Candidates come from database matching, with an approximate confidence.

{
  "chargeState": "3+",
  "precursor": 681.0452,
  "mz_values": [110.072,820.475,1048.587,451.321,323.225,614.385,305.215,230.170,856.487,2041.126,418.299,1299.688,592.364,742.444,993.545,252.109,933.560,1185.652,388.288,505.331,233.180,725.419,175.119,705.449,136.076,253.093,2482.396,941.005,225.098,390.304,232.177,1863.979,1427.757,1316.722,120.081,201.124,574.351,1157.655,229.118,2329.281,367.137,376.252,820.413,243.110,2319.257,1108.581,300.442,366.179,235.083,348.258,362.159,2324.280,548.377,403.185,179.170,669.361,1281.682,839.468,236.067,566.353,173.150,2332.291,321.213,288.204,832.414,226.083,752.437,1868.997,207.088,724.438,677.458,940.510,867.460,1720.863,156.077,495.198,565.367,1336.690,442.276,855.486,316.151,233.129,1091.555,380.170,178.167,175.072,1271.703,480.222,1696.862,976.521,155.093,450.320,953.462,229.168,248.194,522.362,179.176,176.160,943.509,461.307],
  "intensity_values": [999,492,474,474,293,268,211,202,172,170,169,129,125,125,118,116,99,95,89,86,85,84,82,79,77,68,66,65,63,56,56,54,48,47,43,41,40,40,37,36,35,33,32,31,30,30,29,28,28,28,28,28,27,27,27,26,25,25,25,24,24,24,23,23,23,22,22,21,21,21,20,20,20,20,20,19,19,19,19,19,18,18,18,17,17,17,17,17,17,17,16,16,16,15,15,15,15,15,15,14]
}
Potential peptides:
1) (+304.21)-LSSLDIDHNQYK(+304.21) | 0.99
PTMs: a TMTpro tag on the N-terminus and a TMTpro tag on K12
Molecular formula: C78[13C]14H147N19[15N]4O28
Mass error: +0.0 ppm
Explained intensity: 72%
Cleavages seen: 11 of 11
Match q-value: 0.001
Measured neutral mass: 2040.114 Da
Peptide ends: one end was not made by the enzyme
Ion assignments:
| m/z | ion |
|---|---|
| 451.321 | y1 |
| 614.385 | y2 |
| 742.444 | y3 |
| 856.487 | y4 |
| 993.545 | y5 |
| 1108.581 | y6 |
| 1336.690 | y8 |
| 418.299 | b1 |
| 505.331 | b2 |
| 592.364 | b3 |
| 705.449 | b4 |
| 820.475 | b5 |
| 933.560 | b6 |
| 1048.587 | b7 |
| 1185.652 | b8 |
| 1299.688 | b9 |
| 1427.757 | b10 |
| 725.419 | y3-NH3 |
| 839.468 | y4-NH3 |
| 976.521 | y5-NH3 |
| 1091.555 | y6-NH3 |
| 574.351 | b3-H2O |
| 1281.682 | b9-H2O |
| 390.304 | a1 |
| 677.458 | a4 |
| 1157.655 | a8 |
| 2041.126 | precursor |
| 175.072 | SS internal |
| 201.124 | SL internal |
| 225.098 | DH-CO internal |
| 229.118 | LD internal |
| 243.110 | NQ internal |
| 252.109 | HN internal |
| 253.093 | DH internal |
| 316.151 | SLD internal |
| 366.179 | IDH internal |
| 367.137 | DHN internal |
| 380.170 | HNQ internal |
| 403.185 | SSLD internal |
| 480.222 | IDHN internal |
| 495.198 | DHNQ internal |
| 110.072 | immonium H |
| 136.076 | immonium Y |
| 305.215 | tag ion |

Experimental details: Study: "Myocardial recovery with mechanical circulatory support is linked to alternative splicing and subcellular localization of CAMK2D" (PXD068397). Derived from Homo sapiens. Proteins were subjected to digestion with trypsin. Acquisition instrument: Q Exactive HF-X. Charge deconvolution was applied to those fragments whose charge was readable.